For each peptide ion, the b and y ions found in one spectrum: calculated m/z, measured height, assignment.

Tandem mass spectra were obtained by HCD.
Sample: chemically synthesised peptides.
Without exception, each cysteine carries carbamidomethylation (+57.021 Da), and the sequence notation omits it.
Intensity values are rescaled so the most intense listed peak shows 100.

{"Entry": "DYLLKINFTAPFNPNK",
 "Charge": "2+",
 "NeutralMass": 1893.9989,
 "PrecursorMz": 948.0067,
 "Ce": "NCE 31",
 "mz": [147.113,261.156,279.098,358.208,392.182,472.251,505.266,619.320,633.361,695.878,716.373,746.445,752.420,787.410,808.962,860.488,888.457,890.493,1007.556,1035.526,1108.604,1149.569,1179.641,1262.653,1390.748,1423.762,1503.832,1537.805],
 "rel_int": [3,7,71,63,100,18,24,3,5,19,69,31,12,20,4,7,22,6,5,16,2,46,9,41,19,2,6,5],
 "label": ["y1","y2","b2","y3","b3","y4","b4","y5","b5","y12^2","y6","b6","y13^2","y7","y14^2","b7","y8","y15^2","b8","y9","b9","y10","b10","y11","y12","b12","y13","b13"]}

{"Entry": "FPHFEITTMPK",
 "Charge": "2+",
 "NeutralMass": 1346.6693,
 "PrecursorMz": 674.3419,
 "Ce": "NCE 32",
 "mz": [147.113,244.166,245.128,375.206,382.187,476.254,529.256,552.281,577.301,600.808,658.298,690.385,771.382,819.428,872.430,966.496,973.478,1103.555],
 "rel_int": [19,98,7,9,14,3,4,100,7,20,3,5,4,18,2,33,3,14],
 "label": ["y1","y2","b2","y3","b3","y4","b4","y9^2","y5","y10^2","b5","y6","b6","y7","b7","y8","b8","y9"]}

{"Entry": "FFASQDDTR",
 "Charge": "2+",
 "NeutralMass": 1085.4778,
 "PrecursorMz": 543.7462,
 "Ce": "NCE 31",
 "mz": [175.119,276.167,295.144,317.643,361.159,366.181,391.194,396.678,470.212,506.221,634.279,721.311,792.348,939.417],
 "rel_int": [4,24,34,1,2,7,5,1,3,7,10,39,100,12],
 "label": ["y1","y2","b2","y5^2","y6^2","b3","y3","y7^2","y8^2","y4","y5","y6","y7","y8"]}

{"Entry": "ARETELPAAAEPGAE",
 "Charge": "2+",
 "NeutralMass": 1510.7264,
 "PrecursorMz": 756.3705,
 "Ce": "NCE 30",
 "mz": [148.060,219.098,276.119,373.172,399.211,434.730,458.236,470.248,502.214,505.767,570.288,587.278,682.844,700.362,812.378,868.452,939.489,1010.527,1139.569,1293.643],
 "rel_int": [7,7,5,100,1,4,1,8,4,4,1,7,2,18,5,6,10,14,80,2],
 "label": ["y1","y2","y3","y4","b7^2","b8^2","b4","b9^2","y5","b10^2","b11^2","b5","b14^2","b6","y9","b8","b9","b10","b11","b13"]}

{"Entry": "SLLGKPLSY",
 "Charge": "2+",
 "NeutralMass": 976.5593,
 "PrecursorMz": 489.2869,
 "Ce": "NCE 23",
 "mz": [182.081,201.123,269.113,314.207,389.229,445.771,479.250,596.377,607.345,664.366,709.461,777.451,796.493],
 "rel_int": [10,52,6,11,20,3,8,3,3,49,5,100,8],
 "label": ["y1","b2","y2","b3","y7^2","y8^2","y4","b6","y5","y6","b7","y7","b8"]}

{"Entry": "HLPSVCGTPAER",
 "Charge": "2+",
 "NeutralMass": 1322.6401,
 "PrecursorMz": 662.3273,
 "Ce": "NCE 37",
 "mz": [175.119,251.150,472.251,537.256,630.321,790.351,889.420,976.452,1073.504,1186.589],
 "rel_int": [10,53,6,4,5,9,4,8,100,4],
 "label": ["y1","b2","y4","y10^2","y6","y7","y8","y9","y10","y11"]}

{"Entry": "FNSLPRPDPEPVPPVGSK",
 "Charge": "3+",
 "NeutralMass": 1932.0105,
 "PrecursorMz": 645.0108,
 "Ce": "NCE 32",
 "mz": [147.113,234.145,262.119,291.166,292.674,349.151,390.734,487.287,577.285,584.340,683.409,715.389,736.399,780.461,792.941,836.457,893.478,927.468,1006.557,1153.564,1218.636],
 "rel_int": [12,3,25,8,11,11,5,8,2,100,6,2,35,25,4,23,8,9,14,11,2],
 "label": ["y1","y2","b2","y3","y6^2","b3","y8^2","y5","b10^2","y6","y7","b6","y14^2","y8","y15^2","y16^2","y17^2","b8","y10","b10","y12"]}

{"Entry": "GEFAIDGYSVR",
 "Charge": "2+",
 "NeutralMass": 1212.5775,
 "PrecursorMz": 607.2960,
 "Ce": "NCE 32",
 "mz": [175.119,187.071,274.187,334.140,361.219,405.177,518.261,524.283,581.304,696.331,809.415,880.452,1027.521],
 "rel_int": [10,31,3,55,10,26,2,6,68,100,68,45,16],
 "label": ["y1","b2","y2","b3","y3","b4","b5","y4","y5","y6","y7","y8","y9"]}

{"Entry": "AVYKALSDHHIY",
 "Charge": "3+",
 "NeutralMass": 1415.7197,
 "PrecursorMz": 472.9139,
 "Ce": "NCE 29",
 "mz": [171.113,182.081,285.145,295.165,334.176,342.659,386.175,432.224,442.717,462.271,478.235,493.259,542.283,561.788,569.283,618.330,623.814,646.392,673.349,684.310,771.342,848.451,884.426,955.463,985.510,1083.558],
 "rel_int": [29,33,6,15,2,2,5,12,2,3,9,2,29,41,14,11,100,4,18,5,16,3,11,30,14,2],
 "label": ["b2","y1","y4^2","y2","b3","y5^2","y6^2","y3","y7^2","b4","y8^2","b9^2","y9^2","b10^2","y4","b11^2","y10^2","b6","y11^2","y5","y6","b8","y7","y8","b9","y9"]}

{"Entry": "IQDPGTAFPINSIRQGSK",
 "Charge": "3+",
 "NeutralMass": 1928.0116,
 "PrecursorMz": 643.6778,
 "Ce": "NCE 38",
 "mz": [147.113,234.145,242.150,357.177,388.225,454.230,501.788,550.315,575.326,623.849,659.367,683.336,688.410,709.891,738.402,775.442,786.928,889.485,908.471,1002.569,1099.622,1246.690,1317.727,1418.775,1475.797],
 "rel_int": [44,7,19,9,3,3,4,27,13,8,4,3,4,3,5,13,12,28,5,10,100,21,9,3,4],
 "label": ["y1","y2","b2","b3","y7^2","b4","y9^2","y10^2","y5","y11^2","y12^2","b7","y6","y13^2","y14^2","y7","y15^2","y8","y17^2","y9","y10","y11","y12","y13","y14"]}